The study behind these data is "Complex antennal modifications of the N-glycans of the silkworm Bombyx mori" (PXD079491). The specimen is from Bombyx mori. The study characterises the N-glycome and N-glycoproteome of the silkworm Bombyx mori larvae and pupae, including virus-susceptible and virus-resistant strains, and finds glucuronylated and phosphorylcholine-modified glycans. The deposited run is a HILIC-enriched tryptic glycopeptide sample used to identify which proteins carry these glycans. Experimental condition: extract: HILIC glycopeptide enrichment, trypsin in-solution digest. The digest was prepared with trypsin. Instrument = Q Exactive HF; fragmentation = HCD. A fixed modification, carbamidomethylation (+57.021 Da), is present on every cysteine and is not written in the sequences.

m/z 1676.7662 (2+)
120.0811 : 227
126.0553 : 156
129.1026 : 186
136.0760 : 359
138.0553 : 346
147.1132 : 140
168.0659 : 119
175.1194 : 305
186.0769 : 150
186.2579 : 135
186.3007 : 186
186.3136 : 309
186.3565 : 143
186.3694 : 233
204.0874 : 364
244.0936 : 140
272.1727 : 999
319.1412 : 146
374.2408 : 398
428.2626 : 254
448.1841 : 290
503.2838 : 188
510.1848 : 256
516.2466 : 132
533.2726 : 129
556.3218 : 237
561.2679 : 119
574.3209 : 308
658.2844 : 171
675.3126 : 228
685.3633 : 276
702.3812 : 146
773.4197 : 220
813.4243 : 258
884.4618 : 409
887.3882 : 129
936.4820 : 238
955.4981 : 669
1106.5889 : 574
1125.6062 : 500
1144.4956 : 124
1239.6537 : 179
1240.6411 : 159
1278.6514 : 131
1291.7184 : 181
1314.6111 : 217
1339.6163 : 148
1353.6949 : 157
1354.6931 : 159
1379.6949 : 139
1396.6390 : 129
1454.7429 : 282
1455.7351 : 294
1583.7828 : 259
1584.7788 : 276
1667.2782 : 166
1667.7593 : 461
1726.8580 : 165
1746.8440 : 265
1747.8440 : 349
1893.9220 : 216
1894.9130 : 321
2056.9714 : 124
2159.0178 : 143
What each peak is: 175.1194 [y1+ +R], 272.1727 [y2+ +P], 428.2626 [y4+ +GV], 556.3218 [y5+ +Q], 685.3633 [y6+ +E], 813.4243 [y7+ +Q], 884.4618 [y8+ +A], 955.4981 [y9+ +A], 1125.6062 [y11+ +GI], 1240.6411 [y12+ +N(+0.98)], 1455.7351 [y14+ +TN], 1584.7788 [y15+ +E], 1747.8440 [y16+ +Y], 1894.9130 [y17+ +F], 2159.0178 [y19+ +TY], 1339.6163 [y24++], 1396.6390 [y25++ +N], 319.1412 [b3+ +FGN], 448.1841 [b4+ +E], 561.2679 [b5+ +I], 675.3126 [b6+ +N], 887.3882 [b8+ +PD], 658.2844 [b6-NH3+], 533.2726 [a5+], 1667.7593 [precursor-H2O++], 244.0936 [internal NE], 120.0811 [Imm-F], 136.0760 [Imm-Y]
Possible identities:
1. FGNEINPDGSYTYFYETNN(+0.98)GIAAQEQGVPR, very low, 20%
2. FGNEINPDGSYTYFYETNNGIAAQEQGVPR via the M+1 peak, very low, 10%
3. something unlisted, moderate, 70%
Measured neutral mass: 3351.518 Da